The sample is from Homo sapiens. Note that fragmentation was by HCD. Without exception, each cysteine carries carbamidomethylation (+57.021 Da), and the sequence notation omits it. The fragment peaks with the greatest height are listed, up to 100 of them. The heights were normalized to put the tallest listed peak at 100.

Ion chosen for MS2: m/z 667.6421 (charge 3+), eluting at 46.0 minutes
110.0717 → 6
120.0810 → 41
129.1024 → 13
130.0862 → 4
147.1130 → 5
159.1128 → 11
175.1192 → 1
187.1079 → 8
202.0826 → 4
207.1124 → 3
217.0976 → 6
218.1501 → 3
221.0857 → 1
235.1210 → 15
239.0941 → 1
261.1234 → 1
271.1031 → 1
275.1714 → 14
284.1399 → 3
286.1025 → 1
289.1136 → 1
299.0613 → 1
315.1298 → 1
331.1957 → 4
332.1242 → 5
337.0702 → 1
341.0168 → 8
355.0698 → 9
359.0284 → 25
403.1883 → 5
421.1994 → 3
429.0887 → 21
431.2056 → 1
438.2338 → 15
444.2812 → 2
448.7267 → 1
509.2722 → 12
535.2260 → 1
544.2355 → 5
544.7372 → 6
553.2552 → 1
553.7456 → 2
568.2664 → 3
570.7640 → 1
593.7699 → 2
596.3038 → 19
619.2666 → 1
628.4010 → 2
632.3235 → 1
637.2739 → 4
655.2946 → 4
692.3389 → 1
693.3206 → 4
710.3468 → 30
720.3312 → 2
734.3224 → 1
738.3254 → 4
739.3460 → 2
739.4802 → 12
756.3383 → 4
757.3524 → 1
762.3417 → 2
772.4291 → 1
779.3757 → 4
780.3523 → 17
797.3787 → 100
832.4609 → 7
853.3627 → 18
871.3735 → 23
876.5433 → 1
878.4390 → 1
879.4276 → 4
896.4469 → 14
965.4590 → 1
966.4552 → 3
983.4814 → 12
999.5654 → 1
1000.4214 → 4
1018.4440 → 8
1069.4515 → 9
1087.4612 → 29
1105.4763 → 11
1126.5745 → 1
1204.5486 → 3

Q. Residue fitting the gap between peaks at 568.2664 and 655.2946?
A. gap=87.0282; residue=serine (S); residue mass=87.0320

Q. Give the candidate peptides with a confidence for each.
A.
1. HPWFSTDFSVSNSAYGAK (almost certain, 99%)

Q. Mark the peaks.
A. 797.3787 is y8 | 120.0810 is F immonium | 710.3468 is y7 | 1087.4612 is b9-H2O | 871.3735 is b7 | 596.3038 is y6 | 853.3627 is b7-H2O | 780.3523 is y8-NH3 | 235.1210 is b2 | 438.2338 is y4 | 896.4469 is y9 | 275.1714 is y3 | 129.1024 is y1-H2O | 983.4814 is y10 | 509.2722 is y5 | 1105.4763 is b9 | 159.1128 is int(SV-CO) | 1018.4440 is b8 | 187.1079 is int(SV) | 544.7372 is b9-H2O++ iso1 | 110.0717 is H immonium | 403.1883 is b3-H2O | 544.2355 is b9-H2O++ | 147.1130 is y1 | 693.3206 is y7-NH3 | 130.0862 is y1-NH3 | 779.3757 is y8-H2O | 202.0826 is int(SN) | 655.2946 is b5 | 879.4276 is y9-NH3 | 568.2664 is b4 | 1204.5486 is b10 | 218.1501 is y2 | 421.1994 is b3 | 966.4552 is y10-NH3 | 284.1399 is int(PW) | 593.7699 is b10-H2O++ | 448.7267 is y9++ | 692.3389 is y7-H2O | 878.4390 is y9-H2O | 271.1031 is int(SNS-H2O) | 431.2056 is int(PWF) | 289.1136 is int(SNS)

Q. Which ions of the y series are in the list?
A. y1, y2, y3, y4, y5, y6, y7, y8, y9 and y10.

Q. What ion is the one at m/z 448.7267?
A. The signal at m/z 448.7267 corresponds to y9++, namely the last 9 residues (VSNSAYGAK), charge 2+.